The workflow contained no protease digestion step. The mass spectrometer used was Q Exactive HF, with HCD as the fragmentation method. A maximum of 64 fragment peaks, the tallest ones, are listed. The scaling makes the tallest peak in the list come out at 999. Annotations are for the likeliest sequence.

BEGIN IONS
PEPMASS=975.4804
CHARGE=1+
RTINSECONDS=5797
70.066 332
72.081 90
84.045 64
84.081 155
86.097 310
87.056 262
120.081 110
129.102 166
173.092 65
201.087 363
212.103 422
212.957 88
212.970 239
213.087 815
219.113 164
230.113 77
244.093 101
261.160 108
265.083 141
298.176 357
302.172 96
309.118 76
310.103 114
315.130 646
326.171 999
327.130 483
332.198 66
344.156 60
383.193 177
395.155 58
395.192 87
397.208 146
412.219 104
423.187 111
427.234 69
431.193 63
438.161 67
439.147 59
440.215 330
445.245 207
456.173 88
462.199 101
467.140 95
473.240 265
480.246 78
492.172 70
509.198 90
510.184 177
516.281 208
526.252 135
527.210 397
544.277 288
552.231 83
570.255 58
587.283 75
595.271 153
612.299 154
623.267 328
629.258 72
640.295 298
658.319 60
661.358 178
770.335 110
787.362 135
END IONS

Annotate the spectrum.
326.171 = internal-PDI; 315.130 = b3; 327.130 = internal-NPD; 527.210 = b5; 201.087 = b2; 70.066 = imm. P; 440.215 = internal-NPDI; 623.267 = b6-NH3; 86.097 = imm. L/I; 640.295 = b6; 544.277 = internal-PDIFA; 473.240 = internal-PDIF; 87.056 = imm. N; 661.358 = y6; 510.184 = b5-NH3; 612.299 = a6; 787.362 = b7; 770.335 = b7-NH3; 120.081 = imm. F; 509.198 = b5-H2O; 72.081 = imm. V; 456.173 = internal-ENPD; 332.198 = internal-IFA; 173.092 = a2; 84.045 = imm. E-H2O; 395.155 = b4-NH3

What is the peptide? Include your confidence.
AENPDIFAV
Confidence: 0.99

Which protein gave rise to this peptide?
High affinity cationic amino acid transporter 1 (SLC7A1, P30825), residues 161 to 169.

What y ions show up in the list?
y6.

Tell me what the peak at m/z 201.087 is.
m/z 201.087 is b2: the first 2 residues (AE), charge 1+.

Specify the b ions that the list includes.
b2, b3, b5, b6 and b7.